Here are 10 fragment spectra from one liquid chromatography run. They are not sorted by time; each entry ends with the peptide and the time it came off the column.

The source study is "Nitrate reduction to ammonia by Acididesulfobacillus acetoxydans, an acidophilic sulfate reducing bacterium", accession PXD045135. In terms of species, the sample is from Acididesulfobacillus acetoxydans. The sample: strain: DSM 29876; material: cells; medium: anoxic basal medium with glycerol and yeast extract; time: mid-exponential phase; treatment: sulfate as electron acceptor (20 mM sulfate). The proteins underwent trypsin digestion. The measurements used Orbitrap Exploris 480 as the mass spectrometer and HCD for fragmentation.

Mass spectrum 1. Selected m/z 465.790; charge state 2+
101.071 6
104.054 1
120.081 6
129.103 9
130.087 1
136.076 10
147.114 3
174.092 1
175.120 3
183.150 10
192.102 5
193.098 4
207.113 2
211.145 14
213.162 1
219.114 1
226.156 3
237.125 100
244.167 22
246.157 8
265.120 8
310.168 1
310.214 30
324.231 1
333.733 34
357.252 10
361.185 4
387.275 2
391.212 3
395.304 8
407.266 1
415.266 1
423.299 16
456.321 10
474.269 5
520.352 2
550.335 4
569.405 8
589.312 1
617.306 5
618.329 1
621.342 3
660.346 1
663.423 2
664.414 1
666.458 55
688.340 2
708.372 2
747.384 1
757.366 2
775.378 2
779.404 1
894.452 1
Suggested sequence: TYPLVLPK
Confidence in the match: confident, 99%
Other possibilities: none
Assignments:
a2	237.13
y6	666.46
y6^2	333.73
int. PLV	310.21
y2	244.17
int. PLVL	423.30
int. PL	211.15
imm(Y)	136.08
y4	456.32
int. PL-28	183.15
y3	357.25
y1-18	129.10
b2	265.12
y5	569.41
y1	147.11
y2-18	226.16
int. PLVLP	520.35
y1-17	130.09
y7^2	415.27
int. LV	213.16
Likely also present: SRFPEASFIDAR [z=3] - y1 175.12, y2 246.16, y3 361.19, b3 391.21, y4 474.27, b5 617.31, y5 621.34, b6 688.34, y6 708.37, b7 775.38, y7 779.40
RT (min): 23.7

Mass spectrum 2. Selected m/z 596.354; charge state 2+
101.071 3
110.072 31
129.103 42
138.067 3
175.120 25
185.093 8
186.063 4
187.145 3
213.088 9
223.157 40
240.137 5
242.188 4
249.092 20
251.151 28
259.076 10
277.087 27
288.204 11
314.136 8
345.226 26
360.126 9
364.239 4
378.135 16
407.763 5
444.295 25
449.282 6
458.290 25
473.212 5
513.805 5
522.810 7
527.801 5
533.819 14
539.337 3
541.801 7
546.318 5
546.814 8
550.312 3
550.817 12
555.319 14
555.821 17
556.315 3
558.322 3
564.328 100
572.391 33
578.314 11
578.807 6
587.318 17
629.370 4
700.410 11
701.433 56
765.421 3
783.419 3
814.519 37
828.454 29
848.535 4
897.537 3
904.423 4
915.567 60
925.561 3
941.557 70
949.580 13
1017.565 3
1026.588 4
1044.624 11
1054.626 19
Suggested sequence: HILQAANAVVR
Confidence in the match: confident, 99%
Other possibilities: none
Assignments:
y9	941.56
a2	223.16
imm(H)	110.07
y8	828.45
b2	251.15
y4	444.30
y1	175.12
y10	1054.63
y7	700.41
b3	364.24
y6	629.37
imm(Q)	101.07
b10	1017.57
RT (min): 13.6

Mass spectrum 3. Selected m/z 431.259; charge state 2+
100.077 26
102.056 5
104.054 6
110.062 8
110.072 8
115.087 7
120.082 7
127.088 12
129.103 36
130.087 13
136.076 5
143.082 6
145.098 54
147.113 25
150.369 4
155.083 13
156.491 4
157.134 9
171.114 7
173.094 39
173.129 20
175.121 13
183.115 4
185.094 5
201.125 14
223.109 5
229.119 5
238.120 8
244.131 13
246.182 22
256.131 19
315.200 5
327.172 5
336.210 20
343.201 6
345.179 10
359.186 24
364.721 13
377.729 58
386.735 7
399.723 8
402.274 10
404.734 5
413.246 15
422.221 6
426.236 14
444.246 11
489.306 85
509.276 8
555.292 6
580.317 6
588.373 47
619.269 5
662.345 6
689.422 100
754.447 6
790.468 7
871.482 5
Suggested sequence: ATTVSGVVK
Confidence in the match: confident, 99%
Other possibilities: none
Assignments:
y7	689.42
y5	489.31
a2	145.10
y6	588.37
b2	173.09
y1-18	129.10
y1	147.11
y2	246.18
int. TV-28	173.13
y7-18^2	336.21
b3-18	256.13
int. TV	201.13
b2-18	155.08
y1-17	130.09
int. VSG	244.13
y4	402.27
int. TVSG	345.18
y8	790.47
y8-18^2	386.74
int. VSGV	343.20
int. TV-18	183.12
RT (min): 8.8

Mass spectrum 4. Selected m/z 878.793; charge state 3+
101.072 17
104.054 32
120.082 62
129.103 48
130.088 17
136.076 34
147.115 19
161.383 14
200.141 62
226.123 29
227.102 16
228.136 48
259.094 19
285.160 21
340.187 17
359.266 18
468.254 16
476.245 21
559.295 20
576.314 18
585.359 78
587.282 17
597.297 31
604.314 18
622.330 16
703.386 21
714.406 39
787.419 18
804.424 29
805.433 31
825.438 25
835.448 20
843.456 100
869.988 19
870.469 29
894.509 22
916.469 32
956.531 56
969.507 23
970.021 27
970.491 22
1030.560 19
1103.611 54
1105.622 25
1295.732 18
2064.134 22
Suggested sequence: NIGYGVVTPQLEEMFLEEPELVK
Confidence in the match: confident, 99%
Other possibilities: none
Assignments:
y7	843.46
y5	585.36
a2	200.14
imm(F)	120.08
y8	956.53
y9	1103.61
y1-18	129.10
b2	228.14
y6	714.41
imm(Y)	136.08
imm(M)	104.05
int. PQLEE	597.30
int. PQ	226.12
b8	804.42
y7-18	825.44
b7	703.39
b3	285.16
y1	147.12
int. EE	259.09
b8-17	787.42
y3	359.27
a6	576.31
b6	604.31
int. PEL	340.19
imm(Q)	101.07
b6-17	587.28
y1-17	130.09
RT (min): 46.6

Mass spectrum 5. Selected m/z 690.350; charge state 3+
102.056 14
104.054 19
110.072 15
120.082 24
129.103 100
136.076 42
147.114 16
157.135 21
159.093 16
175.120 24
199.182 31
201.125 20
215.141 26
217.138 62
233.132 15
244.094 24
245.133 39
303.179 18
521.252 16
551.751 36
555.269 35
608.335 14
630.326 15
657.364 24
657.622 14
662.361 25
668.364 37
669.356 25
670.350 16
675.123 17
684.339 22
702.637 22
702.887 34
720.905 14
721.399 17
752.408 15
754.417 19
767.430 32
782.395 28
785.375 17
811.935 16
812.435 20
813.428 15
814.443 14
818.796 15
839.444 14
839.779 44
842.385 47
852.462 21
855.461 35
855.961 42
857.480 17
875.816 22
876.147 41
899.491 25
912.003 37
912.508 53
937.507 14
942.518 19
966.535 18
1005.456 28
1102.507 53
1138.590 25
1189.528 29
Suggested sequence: LADSPAIVLSPYGTYSMQR
Confidence in the match: fairly confident, 90%
Other possibilities: none
Assignments:
y9	1102.51
y7	842.39
imm(Y)	136.08
b7	668.36
y9^2	551.75
b6	555.27
b8	767.43
y10	1189.53
y8	1005.46
y1	175.12
precursor-18^3	684.34
a2	157.14
imm(M)	104.05
y2	303.18
y6	785.38
y4	521.25
RT (min): 31.8

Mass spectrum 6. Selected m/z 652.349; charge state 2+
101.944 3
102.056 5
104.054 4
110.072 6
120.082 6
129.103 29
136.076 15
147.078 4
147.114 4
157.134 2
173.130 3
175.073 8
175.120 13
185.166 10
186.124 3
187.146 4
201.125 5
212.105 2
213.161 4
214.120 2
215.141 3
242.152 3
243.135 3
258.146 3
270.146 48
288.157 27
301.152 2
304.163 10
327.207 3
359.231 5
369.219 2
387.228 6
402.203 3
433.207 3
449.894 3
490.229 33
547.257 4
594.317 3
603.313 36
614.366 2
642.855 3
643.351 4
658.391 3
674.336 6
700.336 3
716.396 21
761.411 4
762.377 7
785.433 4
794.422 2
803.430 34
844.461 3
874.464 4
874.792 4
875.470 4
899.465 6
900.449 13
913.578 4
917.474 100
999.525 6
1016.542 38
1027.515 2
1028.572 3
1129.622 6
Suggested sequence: SSLVNSLLGEER
Confidence in the match: confident, 99%
Other possibilities: none
Assignments:
y8	917.47
b3-18	270.15
y9	1016.54
y5	603.31
y7	803.43
y4	490.23
b3	288.16
y6	716.40
y8-17	900.45
y1	175.12
y2	304.16
int. LV-28	185.17
b2	175.07
y10	1129.62
b4	387.23
y9-17	999.53
y8-18	899.47
imm(E)	102.06
a4	359.23
int. SL	201.13
precursor-18^2	643.35
int. LV	213.16
a2	147.08
int. LVN	327.21
int. VN-28	186.12
int. SL-28	173.13
y3	433.21
int. VN	214.12
int. VNS	301.15
b4-18	369.22
RT (min): 29.6

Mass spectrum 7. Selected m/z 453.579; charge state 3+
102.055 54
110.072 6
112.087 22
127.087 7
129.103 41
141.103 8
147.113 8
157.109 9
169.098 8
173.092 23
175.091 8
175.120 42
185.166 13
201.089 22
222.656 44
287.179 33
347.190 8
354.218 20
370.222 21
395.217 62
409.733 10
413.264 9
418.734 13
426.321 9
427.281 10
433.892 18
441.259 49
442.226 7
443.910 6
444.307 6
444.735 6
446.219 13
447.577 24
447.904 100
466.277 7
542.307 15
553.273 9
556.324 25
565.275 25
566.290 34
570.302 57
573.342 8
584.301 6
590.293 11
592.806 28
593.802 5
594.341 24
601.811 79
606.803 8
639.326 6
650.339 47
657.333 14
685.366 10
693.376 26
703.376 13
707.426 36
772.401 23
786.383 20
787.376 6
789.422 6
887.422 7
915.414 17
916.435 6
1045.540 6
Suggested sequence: RAAAAESEELRR
Confidence in the match: confident, 99%
Other possibilities: none
Assignments:
precursor-17^3	447.90
y11^2	601.81
y6^2	395.22
b6	570.30
imm(E)	102.06
b5	441.26
y3^2	222.66
y1	175.12
y10^2	566.29
y4^2	287.18
b11^2	592.81
y4-17	556.32
precursor-18^3	447.58
int. AE-28	173.09
y6-17	772.40
int. AE	201.09
imm(R-17)	112.09
b4	370.22
b8	786.38
b9	915.41
a6	542.31
b7	657.33
y5-17	685.37
y3-17	427.28
y1-18	157.11
a5	413.26
b6-17	553.27
y4	573.34
a9	887.42
b7-18	639.33
y6	789.42
b11-17^2	584.30
y3	444.31
RT (min): 6.4

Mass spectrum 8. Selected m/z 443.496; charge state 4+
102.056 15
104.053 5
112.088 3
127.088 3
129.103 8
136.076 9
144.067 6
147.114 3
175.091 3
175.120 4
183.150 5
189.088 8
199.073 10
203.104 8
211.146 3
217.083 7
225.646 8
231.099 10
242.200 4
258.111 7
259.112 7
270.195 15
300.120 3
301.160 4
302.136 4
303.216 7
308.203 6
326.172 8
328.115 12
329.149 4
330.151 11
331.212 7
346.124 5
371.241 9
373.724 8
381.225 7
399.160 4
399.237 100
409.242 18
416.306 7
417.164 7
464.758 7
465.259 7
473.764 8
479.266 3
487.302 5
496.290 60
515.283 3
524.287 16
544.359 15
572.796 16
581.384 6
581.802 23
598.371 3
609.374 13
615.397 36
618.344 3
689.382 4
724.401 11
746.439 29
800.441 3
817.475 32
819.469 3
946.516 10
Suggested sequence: RIEPLDTEAMAQIRK
Confidence in the match: confident, 99%
Other possibilities: none
Assignments:
b3	399.24
b4	496.29
y5	615.40
y7	817.48
y6	746.44
y10^2	581.80
y7^2	409.24
y10-18^2	572.80
y9^2	524.29
y4	544.36
b2	270.20
imm(E)	102.06
b5	609.37
int. DTE-18	328.12
b6	724.40
int. TE	231.10
int. DT-18	199.07
y8	946.52
a3	371.24
y8^2	473.76
y6^2	373.72
int. TE-28	203.10
int. DT-28	189.09
y1-18	129.10
int. PLD	326.17
y8-18^2 isotope	465.26
y8-18^2	464.76
int. DT	217.08
int. DTEA	417.16
y2	303.22
b3-18	381.23
a5	581.38
y5^2	308.20
imm(M)	104.05
int. DTE	346.12
int. PL-28	183.15
a2	242.20
int. TEA	302.14
b2-17^2	127.09
b4-17	479.27
y1	147.11
imm(R-17)	112.09
y9-18^2	515.28
y5-17	598.37
int. PL	211.15
RT (min): 19.9

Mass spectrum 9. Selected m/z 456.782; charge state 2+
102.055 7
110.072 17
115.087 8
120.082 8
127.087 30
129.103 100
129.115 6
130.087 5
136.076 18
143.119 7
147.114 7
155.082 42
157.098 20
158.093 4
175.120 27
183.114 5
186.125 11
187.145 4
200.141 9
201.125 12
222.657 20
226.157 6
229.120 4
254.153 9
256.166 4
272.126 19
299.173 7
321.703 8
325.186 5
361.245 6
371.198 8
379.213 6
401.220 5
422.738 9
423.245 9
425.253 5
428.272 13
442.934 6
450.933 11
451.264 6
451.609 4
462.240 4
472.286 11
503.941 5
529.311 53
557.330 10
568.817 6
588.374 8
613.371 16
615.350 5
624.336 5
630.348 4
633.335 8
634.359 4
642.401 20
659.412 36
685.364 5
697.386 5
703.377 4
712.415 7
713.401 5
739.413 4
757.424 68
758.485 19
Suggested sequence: GPVAVQLTK
Confidence in the match: confident, 99%
Other possibilities: none
Assignments:
y1-18	129.10
b2	155.08
y6	659.41
a2	127.09
y7	758.49
y8^2	428.27
y4-17	472.29
b3	254.15
y5	588.37
y1	147.11
int. AVQ	299.17
y3	361.25
a3	226.16
y1-17	130.09
b4	325.19
RT (min): 14.0

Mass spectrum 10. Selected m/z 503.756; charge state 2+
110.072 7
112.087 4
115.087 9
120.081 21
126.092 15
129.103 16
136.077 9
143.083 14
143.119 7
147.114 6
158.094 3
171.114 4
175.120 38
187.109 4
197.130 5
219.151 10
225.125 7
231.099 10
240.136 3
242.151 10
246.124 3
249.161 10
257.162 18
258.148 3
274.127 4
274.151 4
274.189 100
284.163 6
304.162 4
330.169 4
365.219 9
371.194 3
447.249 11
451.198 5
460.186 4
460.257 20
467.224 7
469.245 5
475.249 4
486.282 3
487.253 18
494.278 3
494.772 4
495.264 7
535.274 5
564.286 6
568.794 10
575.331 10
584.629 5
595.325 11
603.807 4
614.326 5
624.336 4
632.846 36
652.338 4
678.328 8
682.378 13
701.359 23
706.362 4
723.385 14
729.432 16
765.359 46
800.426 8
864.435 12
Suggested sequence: AAVSNLM(+15.99)ER
Confidence in the match: confident, 99%
Other possibilities: none
Assignments:
y6	765.36
y1	175.12
y6-64	701.36
b2	143.08
y7	864.44
b3	242.15
a2	115.09
y7-64	800.43
y5	678.33
y4	564.29
y5-64	614.33
y3	451.20
y2	304.16
imm(R-17)	112.09
y1-17	158.09
int. AVS-18	240.14
int. AVS	258.15
RT (min): 8.9